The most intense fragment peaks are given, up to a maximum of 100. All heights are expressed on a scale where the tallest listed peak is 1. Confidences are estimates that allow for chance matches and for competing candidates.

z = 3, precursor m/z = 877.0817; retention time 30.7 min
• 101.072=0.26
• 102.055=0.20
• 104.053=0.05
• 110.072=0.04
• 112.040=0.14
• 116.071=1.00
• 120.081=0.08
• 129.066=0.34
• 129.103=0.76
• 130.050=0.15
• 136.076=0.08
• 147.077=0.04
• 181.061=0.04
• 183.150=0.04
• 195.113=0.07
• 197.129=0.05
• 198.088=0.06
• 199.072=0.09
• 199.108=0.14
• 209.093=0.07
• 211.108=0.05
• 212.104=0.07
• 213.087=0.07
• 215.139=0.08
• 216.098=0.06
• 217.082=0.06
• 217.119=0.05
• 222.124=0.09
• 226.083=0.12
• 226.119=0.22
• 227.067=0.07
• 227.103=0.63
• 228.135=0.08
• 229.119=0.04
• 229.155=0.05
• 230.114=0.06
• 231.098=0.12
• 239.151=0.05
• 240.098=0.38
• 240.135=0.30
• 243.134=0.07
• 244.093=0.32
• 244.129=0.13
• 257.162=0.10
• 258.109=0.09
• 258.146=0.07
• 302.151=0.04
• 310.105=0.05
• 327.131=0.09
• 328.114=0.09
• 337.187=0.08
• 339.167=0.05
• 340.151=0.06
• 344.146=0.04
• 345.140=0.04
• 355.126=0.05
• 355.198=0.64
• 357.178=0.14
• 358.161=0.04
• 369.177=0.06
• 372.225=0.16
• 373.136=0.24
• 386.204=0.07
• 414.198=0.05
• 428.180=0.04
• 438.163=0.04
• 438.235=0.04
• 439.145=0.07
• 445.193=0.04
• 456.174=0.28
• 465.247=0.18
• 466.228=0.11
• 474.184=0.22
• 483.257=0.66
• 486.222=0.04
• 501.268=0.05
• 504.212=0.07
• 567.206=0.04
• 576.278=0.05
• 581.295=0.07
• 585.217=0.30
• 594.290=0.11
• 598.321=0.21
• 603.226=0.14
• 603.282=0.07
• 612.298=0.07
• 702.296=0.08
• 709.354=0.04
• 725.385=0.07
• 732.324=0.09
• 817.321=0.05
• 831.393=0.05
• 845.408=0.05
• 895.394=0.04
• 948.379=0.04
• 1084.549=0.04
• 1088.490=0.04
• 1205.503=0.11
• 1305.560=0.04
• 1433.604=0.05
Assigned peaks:
116.071	y1
244.129	y2
372.225	y3
501.268	y4
598.321	y5
130.050	b1
258.109	b2
373.136	b3
474.184	b4
603.226	b5
702.296	b6
817.321	b7
1205.503	b10
1433.604	b12
895.394	b15++
226.119	y2-H2O
227.103	y2-NH3
355.198	y3-NH3
483.257	y4-H2O
581.295	y5-NH3
709.354	y6-H2O
240.098	b2-H2O
355.126	b3-H2O
456.174	b4-H2O
585.217	b5-H2O
102.055	a1
230.114	a2
345.140	a3
199.072	int. DT-H2O
211.108	int. EV-H2O
213.087	int. TE-H2O
215.139	int. EL-CO
216.098	int. QD-CO
217.082	int. DT
228.135	int. LN
229.119	int. EV
231.098	int. TE
240.135	int. KE-H2O
243.134	int. EL
244.093	int. QD
257.162	int. KQ
258.146	int. KE
339.167	int. ELN-H2O
340.151	int. EVE-H2O
344.146	int. EVD
357.178	int. ELN
358.161	int. EVE
386.204	int. EKQ
445.193	int. DTEV
486.222	int. ELNE
504.212	int. DMKE
101.072	immonium Q
104.053	immonium M
Top candidate: [Acetyl]-SQDTEVDMKEVELNELEPEKQP, 99%
Modifications: acetylation on the N-terminus
Calculated monoisotopic mass: 2628.2113 Da
Precursor error: +4.6 ppm
From protein: Amino acid transporter heavy chain SLC3A2 (SLC3A2, P08195)
Location: 103-124
Protein's organism: Homo sapiens
Observed mass: 2628.223 Da
Order not fixed by the main ion series: M8-E10, V11-E12, L13-E15, L16-E17

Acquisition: Sample organism: Homo sapiens. Peptide fragmentation: HCD.